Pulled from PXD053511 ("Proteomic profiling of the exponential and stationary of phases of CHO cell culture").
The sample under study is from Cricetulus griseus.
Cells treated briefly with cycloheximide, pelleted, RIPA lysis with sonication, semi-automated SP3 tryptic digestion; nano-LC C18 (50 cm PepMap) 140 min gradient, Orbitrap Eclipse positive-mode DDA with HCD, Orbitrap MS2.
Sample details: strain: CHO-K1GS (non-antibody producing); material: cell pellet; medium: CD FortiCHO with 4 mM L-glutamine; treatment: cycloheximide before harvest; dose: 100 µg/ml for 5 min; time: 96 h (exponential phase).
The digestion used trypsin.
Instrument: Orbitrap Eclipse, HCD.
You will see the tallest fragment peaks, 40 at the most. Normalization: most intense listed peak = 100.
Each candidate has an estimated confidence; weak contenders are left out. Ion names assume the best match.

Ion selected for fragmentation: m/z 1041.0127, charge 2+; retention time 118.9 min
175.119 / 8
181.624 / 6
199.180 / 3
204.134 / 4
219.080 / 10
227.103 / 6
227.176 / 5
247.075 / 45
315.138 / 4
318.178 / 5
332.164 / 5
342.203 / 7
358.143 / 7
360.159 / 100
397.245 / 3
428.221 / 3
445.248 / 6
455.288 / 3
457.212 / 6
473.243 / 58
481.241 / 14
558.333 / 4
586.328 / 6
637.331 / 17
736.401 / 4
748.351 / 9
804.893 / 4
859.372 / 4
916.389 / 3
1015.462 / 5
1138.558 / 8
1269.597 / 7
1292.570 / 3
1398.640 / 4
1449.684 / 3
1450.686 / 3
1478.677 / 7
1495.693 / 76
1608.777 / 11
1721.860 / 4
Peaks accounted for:
204.134 → y2
318.178 → y3
481.241 → y4
637.331 → y6
736.401 → y7
1138.558 → y11
1269.597 → y12
1398.640 → y13
1495.693 → y14
748.351 → y14++
1608.777 → y15
804.893 → y15++
1721.860 → y16
247.075 → b2
360.159 → b3
473.243 → b4
586.328 → b5
1478.677 → y14-NH3
219.080 → a2
332.164 → a3
445.248 → a4
558.333 → a5
199.180 → II-CO internal
227.103 → PE internal
227.176 → II internal
358.143 → PEM internal
457.212 → PEMV internal
Rank 1: DMIILPEMVGS[Formyl]MVGVYNGK [85%]
Mods: formylation on S11
Elemental formula: C91H149N21O28S3
Calculated mass: 2080.0043 Da
Matched intensity: 89%
Bond coverage: 12 of 18
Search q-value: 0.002
Observed mass: 2080.011 Da